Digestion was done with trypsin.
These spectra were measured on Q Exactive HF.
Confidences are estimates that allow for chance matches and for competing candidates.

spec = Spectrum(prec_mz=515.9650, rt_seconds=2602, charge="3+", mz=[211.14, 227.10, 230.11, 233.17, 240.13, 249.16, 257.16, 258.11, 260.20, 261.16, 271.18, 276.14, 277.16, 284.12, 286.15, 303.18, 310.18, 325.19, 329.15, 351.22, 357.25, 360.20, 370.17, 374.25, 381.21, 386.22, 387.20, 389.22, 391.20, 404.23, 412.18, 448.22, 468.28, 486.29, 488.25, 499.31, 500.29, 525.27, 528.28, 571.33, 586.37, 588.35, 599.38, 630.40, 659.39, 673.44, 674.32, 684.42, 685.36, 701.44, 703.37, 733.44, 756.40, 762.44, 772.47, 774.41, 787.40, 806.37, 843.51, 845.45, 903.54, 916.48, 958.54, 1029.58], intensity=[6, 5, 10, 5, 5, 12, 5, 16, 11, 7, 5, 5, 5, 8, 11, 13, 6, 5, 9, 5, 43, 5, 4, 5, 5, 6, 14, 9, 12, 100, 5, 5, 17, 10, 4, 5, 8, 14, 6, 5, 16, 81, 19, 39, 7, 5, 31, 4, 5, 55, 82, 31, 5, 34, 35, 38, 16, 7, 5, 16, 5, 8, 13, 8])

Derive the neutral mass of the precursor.
1544.873 Da, where the mass equals 3 times (m/z − 1.00728).

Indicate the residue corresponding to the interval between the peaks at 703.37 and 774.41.
The residue matching the gap of 71.04 is alanine (A), residue mass 71.04.

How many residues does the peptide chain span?
A total of 14 residues.

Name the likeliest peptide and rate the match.
KQFLLAAAN(deam)AITQR [0.99]

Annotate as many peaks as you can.
y2+ = 303.18, y5+ = 588.35, y6+ = 703.37, y7+ = 774.41, y8+ = 845.45, y9+ = 916.48, b2+ = 257.16, b3+ = 404.23, b5+ = 630.40, b6+ = 701.44, b6++ = 351.22, b7+ = 772.47, b8+ = 843.51, b9+ = 958.54, b10+ = 1029.58, y2-NH3+ = 286.15, y5-NH3+ = 571.33, y6-H2O+ = 685.36, y7-H2O+ = 756.40, b2-NH3+ = 240.13, b3-H2O+ = 386.22, b3-NH3+ = 387.20, b4-H2O+ = 499.31, b4-NH3+ = 500.29, b6-NH3+ = 684.42, a6+ = 673.44, int. TQ = 230.11, int. FL-CO = 233.17, int. AAN(deam) = 258.11, int. FL = 261.16, int. QF = 276.14, int. AAAN(deam) = 329.15, int. FLL = 374.25, int. QFL = 389.22

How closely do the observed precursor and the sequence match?
By calculation the m/z is 515.9631, which means an error of +3.7 ppm.

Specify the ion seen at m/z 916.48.
m/z 916.48 corresponds to y9+, i.e. the last 9 residues (AAANAITQR), charge 1+.

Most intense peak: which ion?
The ion b3+ gives the peak at m/z 404.23; it corresponds to the first 3 residues (KQF), charge 1+.

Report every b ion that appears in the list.
b2, b3, b5, b6, b7, b8, b9 and b10.